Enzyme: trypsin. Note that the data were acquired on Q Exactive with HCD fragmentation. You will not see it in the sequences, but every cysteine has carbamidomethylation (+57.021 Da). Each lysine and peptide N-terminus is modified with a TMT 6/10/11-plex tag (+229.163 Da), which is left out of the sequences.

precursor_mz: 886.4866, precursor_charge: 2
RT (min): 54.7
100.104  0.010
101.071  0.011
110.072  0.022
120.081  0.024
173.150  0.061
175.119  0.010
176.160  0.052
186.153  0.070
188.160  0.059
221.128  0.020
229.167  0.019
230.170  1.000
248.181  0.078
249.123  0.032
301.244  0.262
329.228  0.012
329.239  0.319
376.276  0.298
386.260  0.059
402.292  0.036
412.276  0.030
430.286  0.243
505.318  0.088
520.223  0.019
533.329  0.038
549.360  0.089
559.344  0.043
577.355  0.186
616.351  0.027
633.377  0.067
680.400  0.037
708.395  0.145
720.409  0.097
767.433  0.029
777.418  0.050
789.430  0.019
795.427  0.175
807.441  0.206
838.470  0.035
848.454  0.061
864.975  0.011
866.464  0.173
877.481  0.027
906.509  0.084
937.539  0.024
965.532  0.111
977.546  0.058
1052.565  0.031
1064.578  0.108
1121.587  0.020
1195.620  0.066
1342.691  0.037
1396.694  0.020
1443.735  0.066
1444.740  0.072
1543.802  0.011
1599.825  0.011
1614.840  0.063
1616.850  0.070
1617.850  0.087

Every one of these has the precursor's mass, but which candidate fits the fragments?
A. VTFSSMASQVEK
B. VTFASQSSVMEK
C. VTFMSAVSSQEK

C, sequence VTFMSAVSSQEK. Matching b and y ions: 9 for A, 9 for B and 20 for C.

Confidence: 99%
Explained peaks:
ion	m/z
Q immonium	101.07
F immonium	120.08
int. TF-CO	221.13
cleaved tag	230.17
int. TF	249.12
a1	301.24
b1	329.24
y1	376.28
a2	402.29
b2-H2O	412.28
b2	430.29
y2	505.32
a3	549.36
b3-H2O	559.34
b3	577.36
y3-NH3	616.35
y3	633.38
a4	680.40
b4	708.40
y4	720.41
a5	767.43
b5-H2O	777.42
y5-H2O	789.43
b5	795.43
y5	807.44
a6	838.47
b6-H2O	848.45
b6	866.46
prec-H2O++	877.48
y6	906.51
a7	937.54
b7	965.53
y7	977.55
b8	1052.57
y8	1064.58
b9-H2O	1121.59
y9	1195.62
y10	1342.69
b11	1396.69
y11	1443.74
y11 M+1	1444.74